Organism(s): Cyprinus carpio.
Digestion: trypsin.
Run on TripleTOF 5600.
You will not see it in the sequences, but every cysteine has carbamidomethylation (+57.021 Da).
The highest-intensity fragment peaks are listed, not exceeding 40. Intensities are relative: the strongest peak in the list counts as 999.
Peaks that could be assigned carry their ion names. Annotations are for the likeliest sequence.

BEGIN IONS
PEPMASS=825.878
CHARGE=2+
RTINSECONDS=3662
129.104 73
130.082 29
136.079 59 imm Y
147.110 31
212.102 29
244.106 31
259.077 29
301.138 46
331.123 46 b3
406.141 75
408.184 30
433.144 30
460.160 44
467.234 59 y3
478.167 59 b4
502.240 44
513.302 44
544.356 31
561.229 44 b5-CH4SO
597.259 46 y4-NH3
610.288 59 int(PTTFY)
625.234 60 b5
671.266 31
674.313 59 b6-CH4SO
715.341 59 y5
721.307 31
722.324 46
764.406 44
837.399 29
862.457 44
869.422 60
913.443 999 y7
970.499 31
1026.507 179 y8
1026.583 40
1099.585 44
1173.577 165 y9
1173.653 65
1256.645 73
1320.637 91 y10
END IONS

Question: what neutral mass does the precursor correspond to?
It is 1649.741 Da, since (m/z − 1.00728) × 2 gives that value.

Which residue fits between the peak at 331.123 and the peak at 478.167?
A difference of 147.044 is observed; it matches methionine (M) with oxidation, residue mass 147.035.

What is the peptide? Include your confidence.
SDQM(+15.99)FLPTTFYER [near certain, 99%]

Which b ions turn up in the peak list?
b3, b4 and b5.

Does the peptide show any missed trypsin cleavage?
Count: 0.

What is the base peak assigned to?
That's y7 at m/z 913.443, in other words the last 7 residues (PTTFYER), charge 1+.